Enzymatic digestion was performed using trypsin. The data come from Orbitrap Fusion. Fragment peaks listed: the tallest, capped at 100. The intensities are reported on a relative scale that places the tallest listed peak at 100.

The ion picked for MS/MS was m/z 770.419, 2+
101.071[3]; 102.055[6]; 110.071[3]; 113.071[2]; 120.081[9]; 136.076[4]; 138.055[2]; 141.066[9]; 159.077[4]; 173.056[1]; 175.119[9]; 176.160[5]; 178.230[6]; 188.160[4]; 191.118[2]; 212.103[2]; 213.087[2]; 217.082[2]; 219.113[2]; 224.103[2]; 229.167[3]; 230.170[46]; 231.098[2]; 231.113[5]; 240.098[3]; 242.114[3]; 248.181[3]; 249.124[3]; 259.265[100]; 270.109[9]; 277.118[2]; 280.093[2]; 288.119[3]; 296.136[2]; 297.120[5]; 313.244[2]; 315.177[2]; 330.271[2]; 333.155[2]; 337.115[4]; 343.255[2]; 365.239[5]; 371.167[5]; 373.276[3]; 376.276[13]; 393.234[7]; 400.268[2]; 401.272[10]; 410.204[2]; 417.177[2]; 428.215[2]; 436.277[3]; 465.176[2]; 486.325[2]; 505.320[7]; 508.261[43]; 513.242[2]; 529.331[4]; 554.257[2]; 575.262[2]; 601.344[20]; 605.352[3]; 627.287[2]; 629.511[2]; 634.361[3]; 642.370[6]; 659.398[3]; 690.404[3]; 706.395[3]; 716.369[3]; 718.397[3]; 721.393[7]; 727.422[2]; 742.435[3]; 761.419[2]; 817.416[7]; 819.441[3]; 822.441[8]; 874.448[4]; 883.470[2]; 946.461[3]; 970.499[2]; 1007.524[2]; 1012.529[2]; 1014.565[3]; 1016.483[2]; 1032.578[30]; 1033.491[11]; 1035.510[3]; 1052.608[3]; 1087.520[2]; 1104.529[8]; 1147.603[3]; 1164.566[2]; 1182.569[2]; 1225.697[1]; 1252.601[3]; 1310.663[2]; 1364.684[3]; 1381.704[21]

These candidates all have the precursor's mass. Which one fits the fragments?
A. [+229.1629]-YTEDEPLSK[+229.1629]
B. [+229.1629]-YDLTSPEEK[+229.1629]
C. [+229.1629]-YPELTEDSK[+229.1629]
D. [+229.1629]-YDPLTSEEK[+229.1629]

Answer: D

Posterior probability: 0.99
Peak identities: 376.276 y1; 505.320 y2; 634.361 y3; 721.393 y4; 822.441 y5; 1032.578 y7; 1147.603 y8; 393.234 b1; 508.261 b2; 718.397 b4; 819.441 b5; 1035.510 b7; 1164.566 b8; 1014.565 y7-H2O; 365.239 a1; 690.404 a4; 1007.524 a7; 761.419 precursor-H2O²⁺; 102.055 imm E; 136.076 imm Y; 230.170 whole tag